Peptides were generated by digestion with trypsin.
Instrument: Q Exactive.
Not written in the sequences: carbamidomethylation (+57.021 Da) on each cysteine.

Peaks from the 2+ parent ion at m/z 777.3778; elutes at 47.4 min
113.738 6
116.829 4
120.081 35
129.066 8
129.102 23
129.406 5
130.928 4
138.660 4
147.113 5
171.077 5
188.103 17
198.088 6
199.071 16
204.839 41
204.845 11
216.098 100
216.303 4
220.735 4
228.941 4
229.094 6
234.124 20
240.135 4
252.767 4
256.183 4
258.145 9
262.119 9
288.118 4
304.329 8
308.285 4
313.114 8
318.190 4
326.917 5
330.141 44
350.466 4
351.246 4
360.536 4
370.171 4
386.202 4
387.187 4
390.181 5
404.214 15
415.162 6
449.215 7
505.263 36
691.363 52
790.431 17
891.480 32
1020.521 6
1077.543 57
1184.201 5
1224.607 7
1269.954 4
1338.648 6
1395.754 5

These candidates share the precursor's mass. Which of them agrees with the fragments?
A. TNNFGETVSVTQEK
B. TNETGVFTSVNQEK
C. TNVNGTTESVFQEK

TNNFGETVSVTQEK, option A.

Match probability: 0.99
Interpreted peaks: 120.08 Imm-F, 129.10 y1-H2O+, 147.11 y1+, 188.10 a2+, 198.09 b2-H2O+, 199.07 b2-NH3+, 216.10 b2+, 229.09 internal NN, 234.12 internal NF-CO, 258.15 y2-H2O+, 262.12 internal NF, 288.12 internal GET, 313.11 b3-NH3+, 330.14 b3+, 386.20 y3-H2O+, 387.19 y3-NH3+, 404.21 y3+, 505.26 y4+, 691.36 y6+, 790.43 y7+, 891.48 y8+, 1020.52 y9+, 1077.54 y10+, 1224.61 y11+, 1338.65 y12+